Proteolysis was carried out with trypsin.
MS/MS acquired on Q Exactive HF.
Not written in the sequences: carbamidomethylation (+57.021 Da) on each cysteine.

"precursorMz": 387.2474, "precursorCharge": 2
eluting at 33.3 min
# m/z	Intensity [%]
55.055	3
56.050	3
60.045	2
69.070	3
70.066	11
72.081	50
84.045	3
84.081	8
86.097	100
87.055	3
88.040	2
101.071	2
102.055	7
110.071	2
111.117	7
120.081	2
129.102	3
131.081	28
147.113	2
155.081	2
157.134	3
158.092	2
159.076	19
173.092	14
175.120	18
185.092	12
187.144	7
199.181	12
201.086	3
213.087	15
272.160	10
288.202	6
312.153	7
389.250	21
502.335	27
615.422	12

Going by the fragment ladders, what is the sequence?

The precursor sits at m/z 387.2474 with charge 2+, so the neutral mass is 772.480 Da.

With water plus a proton (19.018) as the starting point, the y ladder from the C-terminus reads:
y1 175.120: +156.102 = R
y2 288.202: +113.082 = L/I
y3 389.250: +101.048 = T
y4 502.335: +113.085 = L/I
y5 615.422: +113.087 = L/I
Remainder from the last y ion to MH+: 158.07 = a gap that could be A + S, or G + T

Here is the b series, read from the N-terminus and starting from a proton (1.007):
b2 159.076: +158.069 = a gap that could be A + S, or G + T
b3 272.160: +113.084 = L/I

These steps get as far as <158.069>LLTLR, leaving the gaps open. L stands for leucine or isoleucine, which have the same mass.

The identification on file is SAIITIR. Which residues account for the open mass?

SA accounts for the 158.069 gap (calc. 158.069).
Calculated mass 772.481 Da; observed 772.480 Da.

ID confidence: near certain
Assignments: 86.097 -> imm L/I | 131.081 -> a2 | 502.335 -> y4 | 389.250 -> y3 | 159.076 -> b2 | 175.120 -> y1 | 615.422 -> y5 | 272.160 -> b3 | 288.202 -> y2 | 158.092 -> y1-NH3 | 60.045 -> a1